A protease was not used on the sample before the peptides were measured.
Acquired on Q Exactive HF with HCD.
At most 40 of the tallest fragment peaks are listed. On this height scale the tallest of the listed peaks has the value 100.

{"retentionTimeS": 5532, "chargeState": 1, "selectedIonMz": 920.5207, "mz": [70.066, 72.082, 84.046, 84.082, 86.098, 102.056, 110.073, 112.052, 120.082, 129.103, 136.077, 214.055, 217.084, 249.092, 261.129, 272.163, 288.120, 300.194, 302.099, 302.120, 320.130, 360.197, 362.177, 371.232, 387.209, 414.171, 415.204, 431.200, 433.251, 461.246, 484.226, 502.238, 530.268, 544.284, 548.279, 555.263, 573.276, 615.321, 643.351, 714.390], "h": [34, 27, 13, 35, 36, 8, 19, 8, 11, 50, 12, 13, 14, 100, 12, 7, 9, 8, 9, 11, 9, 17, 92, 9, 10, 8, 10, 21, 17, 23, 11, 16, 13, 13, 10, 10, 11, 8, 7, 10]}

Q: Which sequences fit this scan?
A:
#1 TM[+15.9949]IVSLAAV: near certain

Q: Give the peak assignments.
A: 72.082 imm V, 86.098 imm L/I, 249.092 b2, 261.129 M[+15.9949]I internal, 272.163 SLA internal, 300.194 IVS internal, 360.197 M[+15.9949]IV internal, 362.177 b3, 371.232 VSLA internal, 433.251 a4, 461.246 b4, 530.268 b5-H2O, 548.279 b5, 643.351 b6-H2O, 714.390 b7-H2O

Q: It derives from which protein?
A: ADP-ribosylation factor-like protein 6-interacting protein 1 (ARL6IP1, Q15041), residues 140 to 148.

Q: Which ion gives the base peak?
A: m/z 249.092 is identified as b2, representing the first 2 residues (TM), charge 1+.

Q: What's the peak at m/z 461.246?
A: That's b4 at m/z 461.246, in other words the first 4 residues (TMIV), charge 1+.

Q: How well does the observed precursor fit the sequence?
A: The calculated m/z equals 920.5121; accordingly, the error equals +9.3 ppm.